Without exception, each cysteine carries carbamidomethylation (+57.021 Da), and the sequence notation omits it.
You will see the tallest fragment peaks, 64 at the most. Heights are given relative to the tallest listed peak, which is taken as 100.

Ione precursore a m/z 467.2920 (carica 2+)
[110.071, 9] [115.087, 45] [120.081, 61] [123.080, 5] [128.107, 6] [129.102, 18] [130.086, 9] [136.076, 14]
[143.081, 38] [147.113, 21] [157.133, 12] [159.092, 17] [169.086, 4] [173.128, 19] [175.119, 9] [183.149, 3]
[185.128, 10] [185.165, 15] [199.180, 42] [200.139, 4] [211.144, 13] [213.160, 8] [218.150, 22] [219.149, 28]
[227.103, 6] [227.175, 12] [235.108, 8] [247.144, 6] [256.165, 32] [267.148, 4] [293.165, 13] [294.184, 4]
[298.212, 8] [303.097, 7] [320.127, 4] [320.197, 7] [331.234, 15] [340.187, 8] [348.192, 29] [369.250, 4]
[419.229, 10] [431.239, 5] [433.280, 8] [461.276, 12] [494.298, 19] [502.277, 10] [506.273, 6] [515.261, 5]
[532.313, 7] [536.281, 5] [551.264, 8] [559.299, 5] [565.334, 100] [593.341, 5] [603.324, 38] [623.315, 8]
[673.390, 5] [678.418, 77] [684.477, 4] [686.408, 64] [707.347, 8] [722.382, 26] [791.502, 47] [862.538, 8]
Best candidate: AALIAYIAK [very high]
Modifications: none; Monoisotopic mass: 932.5695 Da; Mass error: -0.1 ppm; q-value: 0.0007; Residues whose order the peaks leave open: none
Identified fragments: 115.09 [a2] | 129.10 [y1-H2O] | 130.09 [y1-NH3] | 136.08 [immonium Y] | 143.08 [b2] | 147.11 [y1] | 157.13 [int AL-CO] | 185.13 [int AL] | 199.18 [int LI-CO] | 200.14 [y2-H2O] | 218.15 [y2] | 227.18 [int LI] | 235.11 [int AY] | 256.17 [b3] | 298.21 [int ALI] | 331.23 [y3] | 348.19 [int IAY] | 369.25 [b4] | 419.23 [int AYIA] | 461.28 [int LIAY] | 494.30 [y4] | 565.33 [y5] | 678.42 [y6] | 791.50 [y7] | 862.54 [y8]

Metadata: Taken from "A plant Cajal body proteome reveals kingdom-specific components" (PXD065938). The sample derives from Nicotiana benthamiana. Sample conditions: material: leaf nuclear fractions and isolated Cajal bodies; extract: fluorescence-activated sorted nuclei and particles, crosslink reversed; method: label-free, Orbitrap Exploris 480, top20 HCD; pooled peak list. Cleaved with trypsin. Peaks come from MaxQuant's processed lists, in which most multiply charged fragments are given as 1+.